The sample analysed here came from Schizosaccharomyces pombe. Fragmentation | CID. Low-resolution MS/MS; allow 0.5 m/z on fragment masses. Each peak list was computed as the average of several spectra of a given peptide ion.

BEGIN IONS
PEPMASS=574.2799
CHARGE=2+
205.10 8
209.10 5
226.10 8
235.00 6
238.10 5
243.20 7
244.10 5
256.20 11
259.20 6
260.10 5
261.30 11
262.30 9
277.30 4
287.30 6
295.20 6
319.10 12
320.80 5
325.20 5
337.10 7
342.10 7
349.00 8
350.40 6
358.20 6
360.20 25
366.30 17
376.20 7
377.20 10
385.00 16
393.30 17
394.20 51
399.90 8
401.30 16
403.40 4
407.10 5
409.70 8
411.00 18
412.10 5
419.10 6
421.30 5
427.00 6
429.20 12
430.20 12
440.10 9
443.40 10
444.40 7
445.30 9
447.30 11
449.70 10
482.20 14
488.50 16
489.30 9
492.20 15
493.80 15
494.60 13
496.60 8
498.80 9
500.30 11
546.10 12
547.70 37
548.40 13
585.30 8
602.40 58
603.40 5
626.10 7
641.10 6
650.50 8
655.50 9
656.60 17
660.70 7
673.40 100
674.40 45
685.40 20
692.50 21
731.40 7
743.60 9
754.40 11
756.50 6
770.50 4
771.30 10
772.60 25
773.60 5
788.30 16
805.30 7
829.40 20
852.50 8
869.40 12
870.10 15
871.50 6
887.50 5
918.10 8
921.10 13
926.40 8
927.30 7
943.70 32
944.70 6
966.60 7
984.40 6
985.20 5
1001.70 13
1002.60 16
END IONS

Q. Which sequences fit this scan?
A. GM[+15.9949]NGVANQVNK (prob. 0.99)

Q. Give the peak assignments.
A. 205.10 b2+, 243.20 y2-H2O+, 261.30 y2+, 319.10 b3+, 358.20 b4-H2O+, 360.20 y3+, 376.20 b4+, 488.50 y4+, 546.10 b6+ or y10++, 585.30 y5-NH3+, 602.40 y5+, 603.40 y5+ 13C, 673.40 y6+, 674.40 y6+ 13C, 770.50 b8-H2O+, 771.30 b8-NH3+, 772.60 y7+, 773.60 y7+ 13C, 788.30 b8+, 829.40 y8+, 869.40 b9-H2O+, 887.50 b9+, 943.70 y9+, 944.70 y9+ 13C, 984.40 b10-NH3+

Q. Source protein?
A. Bouquet formation protein 4 (bqt4, O60158), residues 322 to 332.

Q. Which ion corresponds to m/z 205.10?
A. That peak, m/z 205.10, is b2+: the first 2 residues (GM), charge 1+.

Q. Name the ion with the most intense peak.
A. That's y6+ at m/z 673.40, in other words the last 6 residues (ANQVNK), charge 1+.

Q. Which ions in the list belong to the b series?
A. b2, b3, b4, b8 and b9.